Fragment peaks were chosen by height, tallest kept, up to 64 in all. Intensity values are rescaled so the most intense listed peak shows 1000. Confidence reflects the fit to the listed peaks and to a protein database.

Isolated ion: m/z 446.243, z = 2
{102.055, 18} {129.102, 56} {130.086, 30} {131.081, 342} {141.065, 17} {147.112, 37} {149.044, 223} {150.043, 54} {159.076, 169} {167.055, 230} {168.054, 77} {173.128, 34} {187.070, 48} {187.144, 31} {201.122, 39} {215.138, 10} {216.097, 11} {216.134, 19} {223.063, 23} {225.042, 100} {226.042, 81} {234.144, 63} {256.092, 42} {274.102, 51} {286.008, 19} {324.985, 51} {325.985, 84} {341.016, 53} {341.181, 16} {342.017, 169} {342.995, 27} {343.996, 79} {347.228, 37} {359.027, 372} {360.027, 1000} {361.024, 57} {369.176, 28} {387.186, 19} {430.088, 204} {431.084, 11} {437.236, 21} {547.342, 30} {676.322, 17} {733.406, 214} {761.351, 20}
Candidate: SAGESLISK
Confidence in the match: high, 99%
Mods: none | Chemical formula: C37H66N10O15 | Monoisotopic mass: 890.4709 Da | Matched intensity: 27% | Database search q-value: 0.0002 | Protein match: Calcium-transporting ATPase (bma-sca-1, A0A0I9R347) | Protein positions: 825-833
Marked peaks:
a2+ 131.081
y7+ 733.406
b2+ 159.076
y2+ 234.144
y1-H2O+ 129.102
internal GES 274.102
internal GES-H2O 256.092
y3+ 347.228
y1+ 147.112
y1-NH3+ 130.086
y5+ 547.342
prec-H2O++ 437.236
y2-H2O+ 216.134
internal GESL 387.186
imm. E 102.055
b2-H2O+ 141.065
b3+ 216.097

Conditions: The sample under study is from Brugia malayi. Experimental condition: material: whole worms; time: adult female; treatment: PNGase F deglycosylation in 18O water; extract: total tryptic peptides (no enrichment). The digesting enzyme was trypsin. Instrument = Q Exactive; fragmentation = HCD.